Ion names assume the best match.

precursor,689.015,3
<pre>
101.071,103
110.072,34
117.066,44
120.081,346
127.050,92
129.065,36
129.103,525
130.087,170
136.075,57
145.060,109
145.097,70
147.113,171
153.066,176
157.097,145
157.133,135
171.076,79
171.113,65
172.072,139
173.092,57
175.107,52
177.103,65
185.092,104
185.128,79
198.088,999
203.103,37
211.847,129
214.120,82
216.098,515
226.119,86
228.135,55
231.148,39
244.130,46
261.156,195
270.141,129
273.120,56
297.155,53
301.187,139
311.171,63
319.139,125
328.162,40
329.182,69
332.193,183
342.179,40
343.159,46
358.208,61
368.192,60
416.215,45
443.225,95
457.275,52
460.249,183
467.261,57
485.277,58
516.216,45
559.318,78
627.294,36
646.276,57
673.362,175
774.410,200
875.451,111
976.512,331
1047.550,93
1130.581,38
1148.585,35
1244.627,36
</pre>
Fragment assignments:
147.113,y1 +K
261.156,y2 +N
332.193,y3 +A
460.249,y4 +Q
559.318,y5 +V
673.362,y6 +N
774.410,y7 +T
875.451,y8 +T
976.512,y9 +T
1047.550,y10 +A
1148.585,y11 +T
145.060,b2 +GS
216.098,b3 +A
329.182,b4 +L
485.277,b6 +GV
129.103,y1-H2O
130.087,y1-NH3
244.130,y2-NH3
443.225,y4-NH3
1130.581,y11-H2O
1244.627,y12-H2O
127.050,b2-H2O
198.088,b3-H2O
311.171,b4-H2O
368.192,b5-H2O
467.261,b6-H2O
117.066,a2
301.187,a4
457.275,a6
145.097,int(TA-CO)
157.097,int(GV)
157.133,int(AL-CO)
171.113,int(LG)
172.072,int(NG)
173.092,int(TA)
175.107,int(TT-CO)
185.092,int(TT-H2O)
185.128,int(AL)
203.103,int(TT)
214.120,int(VN)
228.135,int(VQ)
319.139,int(NGF)
328.162,int(GVNG)
342.179,int(NVQ)
416.215,int(TTNV)
101.071,imm Q
120.081,imm F
Candidate: GSALGVNGFNTATTTNVQANK (confidence 0.99)
Chemical formula: C86H141N27O32
Monoisotopic mass: 2064.0236 Da
Matched intensity: 85%
Bond coverage: 15 of 20
Organism: Cupriavidus necator
Order not shown by the fragments: G1-S2, G5-V6, N7-N10

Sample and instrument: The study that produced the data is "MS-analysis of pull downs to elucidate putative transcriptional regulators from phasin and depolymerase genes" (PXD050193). Species of origin: Cupriavidus necator H16. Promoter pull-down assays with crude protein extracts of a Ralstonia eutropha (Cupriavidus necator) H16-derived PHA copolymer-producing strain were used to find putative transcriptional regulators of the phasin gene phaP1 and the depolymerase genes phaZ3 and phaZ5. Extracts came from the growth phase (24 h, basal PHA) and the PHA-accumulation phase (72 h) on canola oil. Digestion of the proteins employed trypsin. Acquisition was done on Q Exactive HF. The peak lists were processed by MaxQuant, which moves fragments of known charge to their 1+ m/z.